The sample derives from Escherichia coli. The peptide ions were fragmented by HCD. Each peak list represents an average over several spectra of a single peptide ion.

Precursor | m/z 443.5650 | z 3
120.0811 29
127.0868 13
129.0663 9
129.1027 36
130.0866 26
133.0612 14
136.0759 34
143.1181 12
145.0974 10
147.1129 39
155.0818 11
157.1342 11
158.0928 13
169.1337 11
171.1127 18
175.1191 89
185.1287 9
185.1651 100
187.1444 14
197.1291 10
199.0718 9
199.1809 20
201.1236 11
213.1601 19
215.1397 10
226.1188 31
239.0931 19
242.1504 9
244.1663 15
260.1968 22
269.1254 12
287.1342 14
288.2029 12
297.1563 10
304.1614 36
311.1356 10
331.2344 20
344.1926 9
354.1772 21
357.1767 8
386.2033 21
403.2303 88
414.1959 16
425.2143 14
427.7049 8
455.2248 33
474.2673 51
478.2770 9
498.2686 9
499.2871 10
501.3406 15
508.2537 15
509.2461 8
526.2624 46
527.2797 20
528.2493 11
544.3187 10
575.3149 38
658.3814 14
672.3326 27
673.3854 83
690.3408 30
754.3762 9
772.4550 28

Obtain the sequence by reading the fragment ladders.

Precursor record: m/z 443.5650 | charge 3+ | neutral mass 1327.673 Da.

From a start of water plus a proton (19.018), the y ions read from the C-terminal end:
y1 175.1191: +156.1013 = R
y2 304.1614: +129.0423 = E
y3 403.2303: +99.0689 = V
y4 474.2673: +71.0370 = A
y5 575.3149: +101.0476 = T
y6 690.3408: +115.0259 = D
Between the last y ion and the whole peptide (MH+): 638.34 = a stretch that the mass alone does not identify

b series (read from the N-terminus; start 1.007, a proton):
b? 455.2248: +454.2175 = a stretch that the mass alone does not identify
b? 526.2624: +71.0376 = A
b? 754.3762: +228.1138 = a gap that fits D + L/I, or E + V (order open)

From b 526.2624, y 690.3408 and the neutral mass: 113.08 = L/I

Partial sequence: {454.2175}ALDTAVER. Read L as L or I.

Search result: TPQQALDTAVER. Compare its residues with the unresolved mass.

454.2175 = TPQQ (calculated 454.218)
Peptide mass: 1327.673 Da (calculated).

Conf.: 99%
Fragment matches: y1 175.12 | y2 304.16 | y3 403.23 | y4 474.27 | y5 575.31 | y6 690.34 | b4 455.22 | b5 526.26 | b7 754.38 | y1-NH3 158.09 | y2-NH3 287.13 | y3-NH3 386.20 | y6-H2O 672.33 | b5-H2O 508.25 | a2 171.11 | a5 498.27 | int. PQQ 354.18 | int. PQQA 425.21